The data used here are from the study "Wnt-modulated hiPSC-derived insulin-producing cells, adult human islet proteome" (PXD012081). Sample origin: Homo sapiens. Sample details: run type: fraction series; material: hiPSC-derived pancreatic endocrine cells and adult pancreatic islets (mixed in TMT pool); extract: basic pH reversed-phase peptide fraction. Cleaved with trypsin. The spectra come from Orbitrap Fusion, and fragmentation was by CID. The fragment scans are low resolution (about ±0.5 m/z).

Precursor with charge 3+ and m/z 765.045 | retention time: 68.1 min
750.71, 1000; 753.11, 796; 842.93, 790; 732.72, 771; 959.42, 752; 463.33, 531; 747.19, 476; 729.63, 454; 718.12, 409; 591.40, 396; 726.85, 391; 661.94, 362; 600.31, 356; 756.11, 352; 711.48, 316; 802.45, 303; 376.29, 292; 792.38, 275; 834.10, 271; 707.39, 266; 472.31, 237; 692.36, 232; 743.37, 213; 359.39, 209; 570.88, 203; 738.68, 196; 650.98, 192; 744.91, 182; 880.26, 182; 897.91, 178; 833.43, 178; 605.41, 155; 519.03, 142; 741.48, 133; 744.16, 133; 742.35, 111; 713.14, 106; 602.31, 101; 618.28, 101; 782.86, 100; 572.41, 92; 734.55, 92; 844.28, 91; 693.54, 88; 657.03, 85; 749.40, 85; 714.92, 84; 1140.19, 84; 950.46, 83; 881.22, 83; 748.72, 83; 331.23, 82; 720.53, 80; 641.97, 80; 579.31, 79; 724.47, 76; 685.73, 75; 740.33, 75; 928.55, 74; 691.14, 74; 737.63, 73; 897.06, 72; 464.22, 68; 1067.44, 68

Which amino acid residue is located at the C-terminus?
That is lysine (K).

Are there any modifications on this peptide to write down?
Yes. The peptide carries the following: a TMT 6/10/11-plex tag on the N-terminus, carbamidomethylation on C9 and a TMT 6/10/11-plex tag on K16.

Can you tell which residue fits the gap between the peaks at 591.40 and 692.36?
Peak-to-peak difference 100.96; matches threonine (T), residue mass 101.05.

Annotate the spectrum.
376.29 y1, 463.33 y2, 591.40 y3, 692.36 y4, 570.88 b8++, 650.98 b9++, 707.39 b10++, 750.71 b11++, 959.42 b15++, 792.38 b12-H2O++, 842.93 b13-H2O++, 950.46 b15-H2O++, 464.22 y2 13C, 693.54 y4 13C

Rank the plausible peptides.
(+229.16)-GGYNEFNEC(+57.02)LSTTQSK(+229.16) - 99%

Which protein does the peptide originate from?
Zinc finger protein 141 (ZNF141, Q15928), residues 128 to 143.

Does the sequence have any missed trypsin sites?
No missed cleavages.

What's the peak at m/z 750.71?
The peak at m/z 750.71 is b11++: the first 11 residues (GGYNEFNECLS), charge 2+.